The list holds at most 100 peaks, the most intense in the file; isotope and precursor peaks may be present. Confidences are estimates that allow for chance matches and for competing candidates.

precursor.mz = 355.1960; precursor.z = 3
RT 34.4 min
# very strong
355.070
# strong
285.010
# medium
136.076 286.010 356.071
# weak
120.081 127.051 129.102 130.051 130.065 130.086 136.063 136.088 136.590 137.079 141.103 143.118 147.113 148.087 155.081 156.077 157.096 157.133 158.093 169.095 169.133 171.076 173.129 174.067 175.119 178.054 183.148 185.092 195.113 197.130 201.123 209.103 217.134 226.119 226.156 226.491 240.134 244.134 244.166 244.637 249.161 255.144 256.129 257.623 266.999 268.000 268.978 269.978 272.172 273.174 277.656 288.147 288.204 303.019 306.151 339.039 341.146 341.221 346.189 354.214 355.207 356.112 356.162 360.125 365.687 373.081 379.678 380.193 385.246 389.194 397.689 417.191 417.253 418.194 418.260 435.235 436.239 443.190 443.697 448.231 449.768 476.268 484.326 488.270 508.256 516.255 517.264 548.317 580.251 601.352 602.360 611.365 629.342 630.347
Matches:
1. MREVLYPR - near certain, 99%
Modified residues: none; Theoretical neutral mass: 1062.5644 Da; Error: +1.6 ppm; Cleavages seen: 6 of 7; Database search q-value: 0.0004; From protein: Protein YIP (SEUCBS140593_009157, A0ABP0CV48); Protein positions: 110-117; Neutral mass: 1062.566 Da; Order not fixed by the main ion series: M1-R2
Assigned peaks:
  175.119 y_1
  272.172 y_2
  435.235 y_3
  548.317 y_4
  288.147 b_2
  417.191 b_3
  516.255 b_4
  629.342 b_5
  158.093 y_1-NH3
  255.144 y_2-NH3
  136.063 b_2-NH3^2
  389.194 a_3
  601.352 a_5
  136.076 imm(Y)
  137.079 imm(Y)+i
  273.174 y_2+i
  418.194 b_3+i
  436.239 y_3+i
  602.360 a_5+i
  630.347 b_5+i

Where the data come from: Species sampled: Sporothrix sp. The proteins underwent trypsin digestion. For these measurements the instrument was Orbitrap Exploris 480 and fragmentation was done by HCD.